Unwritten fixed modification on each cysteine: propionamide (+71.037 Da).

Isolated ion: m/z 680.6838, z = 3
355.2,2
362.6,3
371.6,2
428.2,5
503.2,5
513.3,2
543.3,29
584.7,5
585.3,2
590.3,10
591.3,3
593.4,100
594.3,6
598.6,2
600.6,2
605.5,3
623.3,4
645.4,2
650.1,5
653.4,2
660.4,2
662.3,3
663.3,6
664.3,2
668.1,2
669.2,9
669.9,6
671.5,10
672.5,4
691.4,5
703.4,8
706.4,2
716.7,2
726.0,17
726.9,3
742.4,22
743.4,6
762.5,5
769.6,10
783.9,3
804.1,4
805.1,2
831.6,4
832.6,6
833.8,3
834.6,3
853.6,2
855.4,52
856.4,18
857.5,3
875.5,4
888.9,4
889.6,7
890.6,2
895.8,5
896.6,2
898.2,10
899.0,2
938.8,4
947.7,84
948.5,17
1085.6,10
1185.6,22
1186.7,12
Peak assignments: b8++ 428.2 | y4 503.2 | y5 590.3 | y5 M+1 591.3 | y10++ 593.4 | b11++ 605.5 | b12++ 669.2 | b6 671.5 | b6 M+1 672.5 | y6 703.4 | b13++ 726.0 | b7 742.4 | b7 M+1 743.4 | b14++ 769.6 | y7 831.6 | b8 855.4 | b8 M+1 856.4 | b16++ 898.2 | b17++ 947.7 | y10 1185.6 | y10 M+1 1186.7
Plausible peptides:
* HLGDFTAIPEQQISEQVK 99%
Formula: C90H142N24O30
Calculated monoisotopic mass: 2039.0324 Da
Intensity explained: 69%
Cleavages seen: 9 of 17
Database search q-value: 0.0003
Observed mass: 2039.030 Da

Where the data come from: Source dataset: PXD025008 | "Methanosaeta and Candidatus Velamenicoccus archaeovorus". Sample conditions: run type: fraction series; organism: Methanosaeta and Candidatus Velamenicoccus archaeovorus (enrichment culture); material: cells; medium: methanogenic medium with limonene as carbon source; fraction: gel slice 02. The proteins had been digested by trypsin. Instrument: LTQ Orbitrap Velos (fragmentation by CID). Fragment m/z values are accurate only to about 0.5.